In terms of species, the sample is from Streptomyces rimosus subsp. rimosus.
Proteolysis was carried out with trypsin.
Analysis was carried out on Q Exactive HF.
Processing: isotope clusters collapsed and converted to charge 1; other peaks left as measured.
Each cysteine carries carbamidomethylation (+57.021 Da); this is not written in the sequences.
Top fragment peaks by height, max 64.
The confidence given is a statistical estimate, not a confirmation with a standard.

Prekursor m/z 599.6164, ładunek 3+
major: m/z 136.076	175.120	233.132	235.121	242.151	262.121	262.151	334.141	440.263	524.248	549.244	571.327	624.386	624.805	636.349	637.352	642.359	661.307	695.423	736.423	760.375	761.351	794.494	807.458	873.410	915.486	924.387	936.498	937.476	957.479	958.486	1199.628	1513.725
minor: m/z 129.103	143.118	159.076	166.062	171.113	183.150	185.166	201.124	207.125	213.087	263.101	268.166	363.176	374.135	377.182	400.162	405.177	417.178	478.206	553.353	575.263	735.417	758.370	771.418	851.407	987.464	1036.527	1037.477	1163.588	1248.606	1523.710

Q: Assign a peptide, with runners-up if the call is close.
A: DAPHGAPDYLVHFDSR (secure)

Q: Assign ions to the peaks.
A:
imm. Y 136.08
a2 159.08
y1 175.12
y2 262.15
int(APHG) 363.18
y3 377.18
int(HFD) 400.16
b5 478.21
y4 524.25
b6 549.24
int(PHGAPD) 575.26
y10 2+ 624.81
y5 661.31
y6 760.38
b9 924.39
y8 1036.53
b10 1037.48
y10 1248.61
y13 1513.73

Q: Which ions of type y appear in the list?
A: y1, y2, y3, y4, y5, y6, y8, y10 and y13.

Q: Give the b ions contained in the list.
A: b5, b6, b9 and b10.